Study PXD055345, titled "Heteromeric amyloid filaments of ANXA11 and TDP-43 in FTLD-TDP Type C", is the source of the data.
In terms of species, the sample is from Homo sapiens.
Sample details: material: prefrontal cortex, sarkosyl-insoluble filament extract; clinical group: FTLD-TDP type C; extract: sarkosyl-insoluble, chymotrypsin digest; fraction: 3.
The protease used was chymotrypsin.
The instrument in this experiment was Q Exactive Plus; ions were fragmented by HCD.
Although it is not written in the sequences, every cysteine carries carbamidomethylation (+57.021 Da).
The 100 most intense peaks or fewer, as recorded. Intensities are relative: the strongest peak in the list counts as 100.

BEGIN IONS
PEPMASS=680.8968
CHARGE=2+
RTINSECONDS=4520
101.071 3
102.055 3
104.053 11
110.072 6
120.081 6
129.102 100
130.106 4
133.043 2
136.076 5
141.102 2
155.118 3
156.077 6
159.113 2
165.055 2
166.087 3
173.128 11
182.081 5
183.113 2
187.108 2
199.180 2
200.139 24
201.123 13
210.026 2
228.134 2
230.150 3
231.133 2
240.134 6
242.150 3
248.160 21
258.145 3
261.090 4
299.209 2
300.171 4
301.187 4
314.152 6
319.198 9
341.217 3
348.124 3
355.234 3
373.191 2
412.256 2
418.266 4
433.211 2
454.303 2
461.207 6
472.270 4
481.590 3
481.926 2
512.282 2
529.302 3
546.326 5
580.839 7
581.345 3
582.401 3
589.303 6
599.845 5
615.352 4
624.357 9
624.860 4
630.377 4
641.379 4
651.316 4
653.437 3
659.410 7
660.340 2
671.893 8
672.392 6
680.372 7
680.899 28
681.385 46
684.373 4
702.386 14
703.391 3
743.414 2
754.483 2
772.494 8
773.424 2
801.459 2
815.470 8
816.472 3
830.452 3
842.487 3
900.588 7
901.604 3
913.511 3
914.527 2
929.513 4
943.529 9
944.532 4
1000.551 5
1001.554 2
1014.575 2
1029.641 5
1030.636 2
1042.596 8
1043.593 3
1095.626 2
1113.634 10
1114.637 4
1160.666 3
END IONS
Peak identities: 101.071 is Q immonium; 102.055 is y1-H2O; 104.053 is M immonium; 173.128 is a2; 183.113 is b2-H2O; 200.139 is internal AK; 201.123 is b2; 228.134 is internal QV; 230.150 is y2-H2O; 231.133 is y2-NH3; 240.134 is internal EK-H2O; 242.150 is internal IQ; 248.160 is y2; 258.145 is internal EK; 261.090 is internal ME; 299.209 is internal VAK; 301.187 is y3-H2O; 314.152 is b3-H2O; 319.198 is y3; 341.217 is internal IQV; 348.124 is internal SME; 355.234 is internal IIQ; 412.256 is internal IQVA; 418.266 is y4; 433.211 is a4; 454.303 is internal IIQV; 461.207 is b4; 472.270 is b8 2+; 529.302 is y5-NH3; 546.326 is y5; 580.839 is y10 2+; 581.345 is y10 2+ M+1; 589.303 is b5; 615.352 is y11-H2O 2+; 624.357 is y11 2+; 624.860 is y11 2+ M+1; 659.410 is y6; 671.893 is parent-H2O 2+; 672.392 is parent-H2O 2+ M+1; 680.899 is parent 2+; 684.373 is b6-H2O; 702.386 is b6; 703.391 is b6 M+1; 754.483 is y7-H2O; 772.494 is y7; 815.470 is b7; 816.472 is b7 M+1; 900.588 is y8; 943.529 is b8; 944.532 is b8 M+1; 1042.596 is b9; 1043.593 is b9 M+1; 1095.626 is b10-H2O; 1113.634 is b10; 1114.637 is b10 M+1; 1160.666 is y10
Top hit: LSMEKIIQVAKT (99%)
PTMs: none
Elemental formula: C60H109N15O18S
Monoisotopic mass: 1359.7796 Da
Error: -0.4 ppm
Intensity explained: 55%
From protein: Methylcrotonoyl-CoA carboxylase subunit alpha, mitochondrial (MCCC1, Q96RQ3)
Position in protein: 108-119
Residues whose order the peaks leave open: M3-E4, K11-T12